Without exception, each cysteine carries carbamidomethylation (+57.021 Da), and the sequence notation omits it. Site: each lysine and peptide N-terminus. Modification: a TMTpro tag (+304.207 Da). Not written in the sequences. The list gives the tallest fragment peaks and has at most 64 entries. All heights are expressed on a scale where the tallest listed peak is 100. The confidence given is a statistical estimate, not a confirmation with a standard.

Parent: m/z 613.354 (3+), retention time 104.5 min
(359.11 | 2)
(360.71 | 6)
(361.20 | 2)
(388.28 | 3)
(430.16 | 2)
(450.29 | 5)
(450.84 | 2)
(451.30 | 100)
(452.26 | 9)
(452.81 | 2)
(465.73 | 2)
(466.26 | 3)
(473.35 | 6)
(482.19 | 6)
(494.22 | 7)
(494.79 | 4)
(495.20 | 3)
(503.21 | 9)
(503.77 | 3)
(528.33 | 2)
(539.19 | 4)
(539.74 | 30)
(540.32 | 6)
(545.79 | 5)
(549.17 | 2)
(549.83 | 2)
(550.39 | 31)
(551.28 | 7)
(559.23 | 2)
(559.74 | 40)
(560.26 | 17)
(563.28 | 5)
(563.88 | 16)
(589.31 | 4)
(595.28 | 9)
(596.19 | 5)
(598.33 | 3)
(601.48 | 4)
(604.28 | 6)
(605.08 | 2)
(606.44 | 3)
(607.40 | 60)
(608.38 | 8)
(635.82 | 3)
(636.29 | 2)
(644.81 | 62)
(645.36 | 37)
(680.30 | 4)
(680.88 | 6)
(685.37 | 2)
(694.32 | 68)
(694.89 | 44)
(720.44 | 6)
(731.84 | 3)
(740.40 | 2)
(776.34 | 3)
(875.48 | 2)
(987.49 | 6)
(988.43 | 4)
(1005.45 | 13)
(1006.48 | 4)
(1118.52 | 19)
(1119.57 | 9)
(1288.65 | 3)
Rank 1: M[Oxidation]GILNRLRNAFGR
Assignment confidence: 95%
Chemical formula: C73[13C]7H137N25[15N]2O20S
Theoretical neutral mass: 1837.0429 Da
Matched intensity: 42%
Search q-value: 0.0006
Protein match: VWFA domain-containing protein (KY5_4166c, A0A291QCI0)
Location: 1-13
Protein's organism: Streptomyces formicae
Precursor neutral mass: 1837.040 Da
Explained peaks:
(359.11 | 2) = ?
(360.71 | 6) = y6^2+
(361.20 | 2) = ?
(388.28 | 3) = ?
(430.16 | 2) = ?
(450.29 | 5) = y4
(450.84 | 2) = ?
(451.30 | 100) = ?
(452.26 | 9) = ?
(452.81 | 2) = ?
(465.73 | 2) = ?
(466.26 | 3) = ?
(473.35 | 6) = ?
(482.19 | 6) = ?
(494.22 | 7) = ?
(494.79 | 4) = ?
(495.20 | 3) = ?
(503.21 | 9) = b6^2+
(503.77 | 3) = ?
(528.33 | 2) = ?
(539.19 | 4) = ?
(539.74 | 30) = ?
(540.32 | 6) = ?
(545.79 | 5) = ?
(549.17 | 2) = ?
(549.83 | 2) = ?
(550.39 | 31) = ?
(551.28 | 7) = ?
(559.23 | 2) = ?
(559.74 | 40) = b7^2+
(560.26 | 17) = ?
(563.28 | 5) = ?
(563.88 | 16) = y5
(589.31 | 4) = ?
(595.28 | 9) = ?
(596.19 | 5) = ?
(598.33 | 3) = ?
(601.48 | 4) = ?
(604.28 | 6) = b3-H2O
(605.08 | 2) = b3-H2O isotope
(606.44 | 3) = ?
(607.40 | 60) = prec-H2O^3+
(608.38 | 8) = ?
(635.82 | 3) = ?
(636.29 | 2) = ?
(644.81 | 62) = ?
(645.36 | 37) = ?
(680.30 | 4) = ?
(680.88 | 6) = ?
(685.37 | 2) = ?
(694.32 | 68) = y12^2+
(694.89 | 44) = b9^2+
(720.44 | 6) = y6
(731.84 | 3) = ?
(740.40 | 2) = ?
(776.34 | 3) = ?
(875.48 | 2) = ?
(987.49 | 6) = b6-H2O
(988.43 | 4) = b6-H2O isotope
(1005.45 | 13) = b6
(1006.48 | 4) = b6 isotope
(1118.52 | 19) = b7
(1119.57 | 9) = b7 isotope
(1288.65 | 3) = ?

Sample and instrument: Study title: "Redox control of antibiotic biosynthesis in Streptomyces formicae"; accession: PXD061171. This sample is of Streptomyces formicae origin. The sample: material: whole-cell biomass; medium: SFM agar; time: 5 days growth. enzyme=trypsin. Precursors were fragmented using CID; instrument: Orbitrap Eclipse. Fragment m/z values are accurate only to about 0.5.